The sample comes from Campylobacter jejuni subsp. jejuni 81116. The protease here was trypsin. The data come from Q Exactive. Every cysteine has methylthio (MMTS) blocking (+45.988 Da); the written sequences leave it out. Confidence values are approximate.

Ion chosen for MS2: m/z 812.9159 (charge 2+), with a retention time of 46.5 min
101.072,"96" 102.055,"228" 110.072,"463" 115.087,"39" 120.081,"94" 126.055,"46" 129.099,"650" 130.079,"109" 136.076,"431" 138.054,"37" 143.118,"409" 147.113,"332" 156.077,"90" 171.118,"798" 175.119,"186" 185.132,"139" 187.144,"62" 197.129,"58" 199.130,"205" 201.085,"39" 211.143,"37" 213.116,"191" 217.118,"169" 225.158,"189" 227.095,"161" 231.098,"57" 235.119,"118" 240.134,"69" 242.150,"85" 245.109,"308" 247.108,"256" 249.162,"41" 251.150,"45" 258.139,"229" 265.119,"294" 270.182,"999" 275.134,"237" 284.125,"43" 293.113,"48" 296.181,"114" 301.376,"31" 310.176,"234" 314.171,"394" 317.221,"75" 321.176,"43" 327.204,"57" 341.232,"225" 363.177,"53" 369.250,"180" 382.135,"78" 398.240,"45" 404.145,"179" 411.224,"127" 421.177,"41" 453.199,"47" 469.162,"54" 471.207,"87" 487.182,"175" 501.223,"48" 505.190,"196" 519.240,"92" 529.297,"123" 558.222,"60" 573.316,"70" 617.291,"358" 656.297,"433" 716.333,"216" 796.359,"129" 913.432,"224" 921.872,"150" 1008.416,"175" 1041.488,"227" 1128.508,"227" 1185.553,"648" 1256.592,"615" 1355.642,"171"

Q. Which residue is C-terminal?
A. It is lysine (K).

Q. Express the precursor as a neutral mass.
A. In daltons, 1623.817, from (m/z − 1.00728) × 2.

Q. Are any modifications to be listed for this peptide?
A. No.

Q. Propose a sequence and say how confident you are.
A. GIVVAGSGAGSIHEDQK (prob. 98%)

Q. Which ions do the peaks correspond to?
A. 101.072 imm Q; 102.055 imm E; 110.072 imm H; 143.118 a2+; 147.113 y1+; 270.182 b3+; 327.204 internal-VVAG; 369.250 b4+; 382.135 internal-HED; 501.223 y4-H2O+; 519.240 y4+; 656.297 y5+; 913.432 y8+; 1041.488 y10+; 1128.508 y11+; 1185.553 y12+; 1256.592 y13+; 1355.642 y14+

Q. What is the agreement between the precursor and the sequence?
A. Calc. m/z 812.9181, error -2.7 ppm.